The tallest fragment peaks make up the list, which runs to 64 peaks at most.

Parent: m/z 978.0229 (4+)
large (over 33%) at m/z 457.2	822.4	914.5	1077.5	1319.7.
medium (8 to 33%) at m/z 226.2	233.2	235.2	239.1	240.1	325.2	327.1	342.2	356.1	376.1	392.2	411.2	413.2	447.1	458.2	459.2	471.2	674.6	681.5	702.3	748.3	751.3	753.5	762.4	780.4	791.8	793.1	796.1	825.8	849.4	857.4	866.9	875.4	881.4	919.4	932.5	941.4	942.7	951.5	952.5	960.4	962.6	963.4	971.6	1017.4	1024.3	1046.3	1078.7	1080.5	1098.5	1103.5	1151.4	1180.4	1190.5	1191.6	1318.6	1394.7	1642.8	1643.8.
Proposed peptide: AM(ox)HTPKPSVGEEKDIIIFVGTPVQKLDLTENLTGSK
Confidence: 90%
Runners-up: none in contention
Theoretical neutral mass: 3908.0605 Da
Bond coverage: 13 of 35
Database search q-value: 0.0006
Source protein: Proliferation marker protein Ki-67 (MKI67, P46013)
Taxon: Homo sapiens
Precursor neutral mass: 3908.062 Da
Residues whose order the peaks leave open: A1-H3, P5-G10, E11-I16, F18-T21, P22-Q24, E30-L32, T33-K36
Labelled peaks:
392.2 y4
748.3 y7
849.4 y8
962.6 y9
1077.5 y10
1190.5 y11
1318.6 y12
1642.8 y15
1024.3 y19++
1080.5 y20++
963.4 y26+++
356.1 b3
457.2 b4
875.4 b16++
1046.3 b19-H2O++
762.4 b7-NH3 or b14++
1078.7 y10 13C
1643.8 y15 13C

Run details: In terms of species, the sample is from Homo sapiens. Digestion was done with trypsin. Measured on LTQ Orbitrap (HCD). Fragment masses are of low resolution, good to about 0.5 m/z.